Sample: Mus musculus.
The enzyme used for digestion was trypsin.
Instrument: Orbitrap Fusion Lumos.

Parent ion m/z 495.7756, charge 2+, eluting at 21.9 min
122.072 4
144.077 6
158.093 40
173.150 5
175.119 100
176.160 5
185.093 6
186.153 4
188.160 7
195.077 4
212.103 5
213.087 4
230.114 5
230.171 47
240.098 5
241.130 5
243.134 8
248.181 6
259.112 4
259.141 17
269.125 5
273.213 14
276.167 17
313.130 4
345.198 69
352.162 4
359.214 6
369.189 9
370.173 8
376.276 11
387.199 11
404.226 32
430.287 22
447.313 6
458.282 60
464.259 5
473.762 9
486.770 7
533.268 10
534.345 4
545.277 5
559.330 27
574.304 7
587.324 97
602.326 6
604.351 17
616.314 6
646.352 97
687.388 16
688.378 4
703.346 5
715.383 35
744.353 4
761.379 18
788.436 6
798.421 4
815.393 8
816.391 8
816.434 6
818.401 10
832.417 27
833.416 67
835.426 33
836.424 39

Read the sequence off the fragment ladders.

Charge 2+ and m/z 495.7756 put the neutral mass of the precursor at 989.537 Da.

y ladder (C-terminus first), start = water + proton (19.018):
y1 175.119: +156.101 = R
y 404.226: +229.107 = perhaps Q + T (order unknown)
y 533.268: +129.042 = E
y 646.352: +113.084 = L/I
Last y ion to MH+: 344.19 = D with the terminal +229.16

Reading the b ions from the N-terminus, with a proton (1.007) as the start:
b1 345.198: +344.191 = D with the terminal +229.16
b2 458.282: +113.084 = L/I
b3 587.324: +129.042 = E
b4 688.378: +101.054 = T
b 816.434: +128.056 = perhaps Q, or A + G (order unknown)
Delta mass, final b ion to full peptide (MH+ minus water): 156.10 = R

Reading, N- to C-terminus: (+229.16)-DLET<128.056>R (unresolved stretches are given as masses). L stands for leucine or isoleucine, which have the same mass.

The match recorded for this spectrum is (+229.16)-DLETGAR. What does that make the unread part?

GA weighs 128.059, for the gap of 128.056.
Its calculated mass is 989.534 Da, and the precursor gives 989.537.

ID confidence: probable
Labelled peaks: 175.119 is y1, 404.226 is y4, 533.268 is y5, 646.352 is y6, 345.198 is b1, 458.282 is b2, 587.324 is b3, 688.378 is b4, 816.434 is b6, 158.093 is y1-NH3, 387.199 is y4-NH3, 798.421 is b6-H2O, 430.287 is a2, 559.330 is a3, 788.436 is a6, 486.770 is precursor-H2O²⁺, 212.103 is TGA-H2O internal, 230.114 is TGA internal, 243.134 is LE internal, 230.171 is intact tag